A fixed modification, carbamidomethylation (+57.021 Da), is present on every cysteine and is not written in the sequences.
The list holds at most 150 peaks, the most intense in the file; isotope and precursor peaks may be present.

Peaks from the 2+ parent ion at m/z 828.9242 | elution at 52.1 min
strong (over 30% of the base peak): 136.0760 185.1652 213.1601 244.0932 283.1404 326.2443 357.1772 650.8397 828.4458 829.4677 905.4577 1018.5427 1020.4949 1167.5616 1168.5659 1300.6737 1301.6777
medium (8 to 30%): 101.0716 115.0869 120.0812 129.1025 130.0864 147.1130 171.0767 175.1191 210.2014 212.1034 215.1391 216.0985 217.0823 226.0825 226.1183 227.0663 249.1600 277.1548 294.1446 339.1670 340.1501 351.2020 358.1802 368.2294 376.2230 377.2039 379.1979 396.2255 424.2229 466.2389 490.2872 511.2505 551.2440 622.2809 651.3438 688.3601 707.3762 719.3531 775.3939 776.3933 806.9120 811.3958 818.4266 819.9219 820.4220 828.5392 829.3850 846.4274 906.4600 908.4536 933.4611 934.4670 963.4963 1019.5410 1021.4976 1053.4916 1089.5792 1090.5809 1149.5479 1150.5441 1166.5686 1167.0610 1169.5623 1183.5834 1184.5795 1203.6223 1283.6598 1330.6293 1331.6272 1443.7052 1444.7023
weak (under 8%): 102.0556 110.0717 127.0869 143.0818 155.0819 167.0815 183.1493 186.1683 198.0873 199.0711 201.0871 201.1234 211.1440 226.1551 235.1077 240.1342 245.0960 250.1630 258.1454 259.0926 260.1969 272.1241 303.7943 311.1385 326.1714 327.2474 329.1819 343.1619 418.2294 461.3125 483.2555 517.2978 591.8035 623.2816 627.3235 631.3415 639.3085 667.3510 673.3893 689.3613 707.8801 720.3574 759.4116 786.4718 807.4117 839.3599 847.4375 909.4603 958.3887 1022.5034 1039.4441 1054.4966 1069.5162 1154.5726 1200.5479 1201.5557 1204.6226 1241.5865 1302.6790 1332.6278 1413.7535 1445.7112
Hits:
- QDLPNALSVNDITEK, 99%
Modified residues: none | Calculated monoisotopic mass: 1655.8366 Da | Intensity explained: 51% | Source protein: ADP-ribosylation factor (LOC116306480, A0A6P8IYZ8) | Position in protein: 128-142 | Observed mass: 1655.834 Da | Order not fixed by the main ion series: Q1-D2, N10-D11, T13-E14
Assignments: 147.1130 (y1), 377.2039 (y3), 490.2872 (y4), 719.3531 (y6), 818.4266 (y7), 905.4577 (y8), 1018.5427 (y9), 1089.5792 (y10), 1203.6223 (y11), 1300.6737 (y12), 650.8397 (y12++), 1413.7535 (y13), 707.3762 (y13++), 244.0932 (b2), 357.1772 (b3), 639.3085 (b6), 1167.5616 (b11), 129.1025 (y1-H2O), 130.0864 (y1-NH3), 258.1454 (y2-H2O), 1283.6598 (y12-NH3), 226.0825 (b2-H2O), 227.0663 (b2-NH3), 339.1670 (b3-H2O), 340.1501 (b3-NH3), 551.2440 (b5-NH3), 622.2809 (b6-NH3), 1149.5479 (b11-H2O), 101.0716 (a1), 216.0985 (a2), 329.1819 (a3), 819.9219 (precursor-H2O++), 183.1493 (internal-LP-CO), 201.1234 (internal-LS), 211.1440 (internal-LP), 212.1034 (internal-PN), 215.1391 (internal-IT), 283.1404 (internal-PNA), 326.1714 (internal-DLP), 343.1619 (internal-NDI), 396.2255 (internal-LPNA), 483.2555 (internal-PNALS), 102.0556 (imm. E), 245.0960 (b2 13C), 358.1802 (b3 13C), 623.2816 (b6-NH3 13C), 651.3438 (y12++ 13C), 707.8801 (y13++ 13C), 720.3574 (y6 13C), 820.4220 (precursor-H2O++ 13C), 906.4600 (y8 13C), 1019.5410 (y9 13C), 1090.5809 (y10 13C), 1150.5441 (b11-H2O 13C), 1168.5659 (b11 13C), 1169.5623 (b11 13C2), 1204.6226 (y11 13C), 1301.6777 (y12 13C), 1302.6790 (y12 13C2)
Apparently also in the isolation window: IVLYFSSASGNQEIK, charge 2, m/z 828.44; its peaks: 213.1601 (b2), 260.1969 (y2), 326.2443 (b3), 517.2978 (y4), 631.3415 (y5), 688.3601 (y6), 775.3939 (y7), 846.4274 (y8), 933.4611 (y9), 1020.4949 (y10), 1330.6293 (y12), 1443.7052 (y13)

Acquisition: Species of origin: Actinia fragacea. Recorded for this sample: extract: SDT buffer protein extract, trypsin digest. Peptides were generated by digestion with trypsin. Fragmentation was carried out by HCD, with Q Exactive HF as the instrument.